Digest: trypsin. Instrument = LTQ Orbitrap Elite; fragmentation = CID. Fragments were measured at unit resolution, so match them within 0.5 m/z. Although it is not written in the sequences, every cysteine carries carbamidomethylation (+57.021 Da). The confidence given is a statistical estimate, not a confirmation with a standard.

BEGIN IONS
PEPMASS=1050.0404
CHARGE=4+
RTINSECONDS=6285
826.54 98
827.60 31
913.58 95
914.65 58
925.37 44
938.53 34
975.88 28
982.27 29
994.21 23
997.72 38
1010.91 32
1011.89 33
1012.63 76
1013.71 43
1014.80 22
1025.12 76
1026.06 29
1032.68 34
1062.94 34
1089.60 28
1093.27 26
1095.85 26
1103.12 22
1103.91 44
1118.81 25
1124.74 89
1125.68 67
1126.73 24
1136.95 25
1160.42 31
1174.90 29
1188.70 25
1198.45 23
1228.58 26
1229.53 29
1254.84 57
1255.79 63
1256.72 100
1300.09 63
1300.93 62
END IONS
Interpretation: YHMGFSSDFQTDGGLVHLALAFNPSHLEIVSPVVIGSVR [fairly high]
Calculated mass: 4196.1153 Da
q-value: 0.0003
Stretches of unproven order: Y1-D8, F9-V16, H17-L18, L20-A21, N23-L27, P32-R39
Interpreted peaks:
* 826.54 = y8
* 913.58 = y9
* 1124.74 = b21++
* 1012.63 = y10
* 1125.68 = y11
* 914.65 = y9 M+1
* 1254.84 = y12
* 925.37 = b8
* 1013.71 = y10 M+1
* 1032.68 = b19++
* 827.60 = y8 M+1
* 1095.85 = b30+++
* 1228.58 = y23++
* 1126.73 = y11 M+1
* 1198.45 = b22++
* 1103.12 = y21++